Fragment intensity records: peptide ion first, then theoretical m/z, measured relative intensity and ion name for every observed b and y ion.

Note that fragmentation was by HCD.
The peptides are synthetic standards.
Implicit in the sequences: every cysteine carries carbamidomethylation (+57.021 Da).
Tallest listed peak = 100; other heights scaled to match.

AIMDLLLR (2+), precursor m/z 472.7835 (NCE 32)
175.119	10 y1+
185.128	17 b2+
288.203	5 y2+
401.287	8 y3+
431.196	1 b4+
514.371	31 y4+
629.398	38 y5+
760.439	100 y6+
873.523	2 y7+

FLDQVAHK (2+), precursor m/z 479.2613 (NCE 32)
147.113	3 y1+
261.160	18 b2+
284.172	29 y2+
355.209	19 y3+
376.187	4 b3+
405.727	10 y7++
454.277	8 y4+
582.336	14 y5+
697.363	100 y6+
810.447	32 y7+

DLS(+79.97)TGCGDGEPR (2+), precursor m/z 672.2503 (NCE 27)
175.119	14 y1+
229.118	27 b2+
272.172	76 y2+
395.661	7 y7++
396.117	7 b3+
458.236	33 y4+
573.263	10 y5+
614.737	23 y11++
630.284	52 y6+
790.315	54 y7+
847.336	100 y8+
948.384	35 y9+
1115.382	23 y10+

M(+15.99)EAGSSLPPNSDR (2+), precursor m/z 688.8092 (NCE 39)
175.119	32 y1+
277.085	31 b2+
290.146	2 y2+
343.167	5 y6++
348.122	24 b3+
377.178	4 y3+
405.144	4 b4+
491.221	2 y4+
492.176	2 b5+
588.274	17 y5+
685.326	100 y6+
798.410	13 y7+
885.442	16 y8+
972.474	10 y9+
1029.496	28 y10+
1100.533	24 y11+
1229.576	3 y12+

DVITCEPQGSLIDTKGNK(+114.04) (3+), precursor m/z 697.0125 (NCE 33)
215.103	98 b2+
261.156	26 y1+
328.187	25 b3+
375.199	10 y2+
429.234	16 b4+
432.220	30 y3+
560.315	22 y4+
661.363	55 y5+
686.365	100 y12++
718.308	7 b6+
776.390	85 y6+
830.902	6 y14++
881.425	7 y15++
889.474	59 y7+
937.967	4 y16++
987.502	4 y17++
1002.558	20 y8+
1089.590	14 y9+
1146.611	44 y10+
1274.670	4 y11+
1371.723	47 y12+

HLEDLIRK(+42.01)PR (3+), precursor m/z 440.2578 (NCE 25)
251.150	16 b2+
272.172	2 y2+
412.777	48 y6++
439.248	1 b7++
442.277	2 y3+
470.290	6 y7++
495.220	16 b4+
524.301	2 b8++
534.812	68 y8++
591.354	100 y9++
608.304	5 b5+

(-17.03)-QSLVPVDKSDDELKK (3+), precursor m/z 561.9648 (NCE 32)
147.113	4 y1+
275.208	3 y2+
312.155	13 b3+
388.292	2 y3+
411.224	3 b4+
481.761	1 y8++
517.334	3 y4+
539.275	6 y9++
588.809	5 y10++
632.361	2 y5+
637.335	100 y11++
686.870	3 y12++
747.388	1 y6+
834.420	5 y7+
962.515	2 y8+
1077.542	7 y9+
1176.611	1 y10+